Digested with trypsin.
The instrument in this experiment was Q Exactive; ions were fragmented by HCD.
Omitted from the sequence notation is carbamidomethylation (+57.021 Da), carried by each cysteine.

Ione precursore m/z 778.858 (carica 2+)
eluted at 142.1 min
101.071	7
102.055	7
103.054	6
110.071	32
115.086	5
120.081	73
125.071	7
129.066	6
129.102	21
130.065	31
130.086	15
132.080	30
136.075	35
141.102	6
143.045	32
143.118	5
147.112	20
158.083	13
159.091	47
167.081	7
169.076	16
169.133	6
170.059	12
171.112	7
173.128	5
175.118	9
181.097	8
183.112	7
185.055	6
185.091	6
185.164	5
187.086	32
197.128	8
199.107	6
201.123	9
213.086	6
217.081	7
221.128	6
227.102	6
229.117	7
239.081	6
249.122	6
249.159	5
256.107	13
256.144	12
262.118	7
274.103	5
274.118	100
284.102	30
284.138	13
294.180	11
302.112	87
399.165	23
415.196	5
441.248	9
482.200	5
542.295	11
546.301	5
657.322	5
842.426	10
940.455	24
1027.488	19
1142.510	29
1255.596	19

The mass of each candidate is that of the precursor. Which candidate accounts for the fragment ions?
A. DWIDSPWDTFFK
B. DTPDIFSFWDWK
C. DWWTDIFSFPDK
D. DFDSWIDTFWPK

DWIDSPWDTFFK, option A. Series b and y, matched ions: 11 for A, 2 for B, 3 for C and 1 for D.

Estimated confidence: near certain
Fragment matches: 120.081 is immonium F, 129.102 is y1-H2O, 130.086 is y1-NH3, 147.112 is y1, 159.091 is immonium W, 167.081 is int. SP-H2O, 185.091 is int. SP, 201.123 is int. ID-CO, 217.081 is int. DT, 221.128 is int. TF-CO, 229.117 is int. ID, 249.122 is int. TF, 256.144 is int. PW-CO, 274.118 is a2, 284.102 is b2-H2O, 284.138 is int. PW, 294.180 is y2, 302.112 is b2, 399.165 is int. PWD, 415.196 is b3, 441.248 is y3, 542.295 is y4, 657.322 is y5, 940.455 is y7, 1027.488 is y8, 1142.510 is y9, 1255.596 is y10